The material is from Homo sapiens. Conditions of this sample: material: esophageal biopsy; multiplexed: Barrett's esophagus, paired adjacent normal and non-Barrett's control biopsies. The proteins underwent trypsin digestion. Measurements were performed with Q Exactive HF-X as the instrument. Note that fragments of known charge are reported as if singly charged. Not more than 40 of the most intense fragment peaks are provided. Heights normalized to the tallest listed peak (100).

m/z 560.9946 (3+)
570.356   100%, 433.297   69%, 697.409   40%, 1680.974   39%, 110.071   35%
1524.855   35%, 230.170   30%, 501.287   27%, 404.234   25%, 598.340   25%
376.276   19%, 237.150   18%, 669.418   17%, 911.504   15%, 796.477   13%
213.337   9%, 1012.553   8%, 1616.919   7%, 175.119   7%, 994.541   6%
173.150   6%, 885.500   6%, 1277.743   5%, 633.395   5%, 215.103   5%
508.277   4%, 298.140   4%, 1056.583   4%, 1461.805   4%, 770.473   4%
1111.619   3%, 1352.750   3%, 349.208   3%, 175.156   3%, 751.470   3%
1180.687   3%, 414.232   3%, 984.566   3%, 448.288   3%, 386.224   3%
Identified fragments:
  376.276 y(1) +K[TMT6plex]
  433.297 y(2) +G
  570.356 y(3) +H
  669.418 y(4) +V
  770.473 y(5) +T
  885.500 y(6) +D
  984.566 y(7) +V
  1180.687 y(9) +PV
  1277.743 y(10) +P
  404.234 b(2) +[TMT6plex]-SS
  501.287 b(3) +P
  598.340 b(4) +P
  697.409 b(5) +V
  796.477 b(6) +V
  911.504 b(7) +D
  1012.553 b(8) +T
  1111.619 b(9) +V
  386.224 b(2)-H2O
  994.541 b(8)-H2O
  1680.974 precursor
  215.103 internal VD
  508.277 internal PPVVD
  110.071 immonium H
  230.170 tag ion
Likeliest peptide: [TMT6plex]-SSPPVVDTVHGK[TMT6plex] - confident
Modified residues: a TMT 6/10/11-plex tag on the N-terminus and a TMT 6/10/11-plex tag on K12
Formula: C69[13C]8H127N17[15N]2O22
Calculated mass: 1679.9612 Da
Error: +0.4 ppm
Bonds covered: 10 of 11
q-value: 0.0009
Organism: Homo sapiens
Order taken from the database: S1-S2